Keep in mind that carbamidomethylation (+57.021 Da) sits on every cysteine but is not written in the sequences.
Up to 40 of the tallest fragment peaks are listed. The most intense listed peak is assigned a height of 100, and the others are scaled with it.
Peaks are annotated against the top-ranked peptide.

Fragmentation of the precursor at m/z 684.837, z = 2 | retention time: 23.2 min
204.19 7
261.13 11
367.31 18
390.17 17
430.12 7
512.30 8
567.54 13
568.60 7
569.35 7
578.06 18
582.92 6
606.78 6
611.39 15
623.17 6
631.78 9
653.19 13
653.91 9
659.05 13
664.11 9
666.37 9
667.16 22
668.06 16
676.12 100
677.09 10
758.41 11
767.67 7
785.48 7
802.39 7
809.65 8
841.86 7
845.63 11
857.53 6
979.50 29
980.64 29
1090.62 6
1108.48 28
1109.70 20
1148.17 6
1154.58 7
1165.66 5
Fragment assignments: prec-H2O++ = 676.12, y9 = 979.50, y10 = 1108.48, b3 = 390.17, y5 = 611.39, b2 = 261.13, b7 = 758.41, y4 = 512.30, y10-H2O = 1090.62, b8 = 857.53
Leading candidate: LM(ox)EPDGVVYTTK
Certainty: 99%
Other possibilities: none in contention
Modifications: oxidation on M2
Molecular formula: C60H97N13O21S
Calculated mass: 1367.6643 Da
Share of listed intensity explained: 42%
Backbone bonds with an ion: 4 of 11
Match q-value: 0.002
Observed mass: 1367.659 Da

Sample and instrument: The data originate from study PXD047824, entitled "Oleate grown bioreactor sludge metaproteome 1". Proteins separated by SDS-PAGE (NuPAGE Bis-Tris), 12 gel fractions per sample, in-gel trypsin digestion; nanoLC (Ultimate 3000) coupled to LTQ-Orbitrap MS/MS. Recorded for this sample: organism: bioreactor sludge microbial community; material: anaerobic bioreactor sludge; treatment: oleate (C18:1); medium: oleate; extract: SDS-PAGE gel fraction, trypsin digest; method: nanoLC-MS/MS, LTQ-Orbitrap. Enzyme used for proteolysis: trypsin. Fragmentation = CID. Fragments were measured at unit resolution, so match them within 0.5 m/z.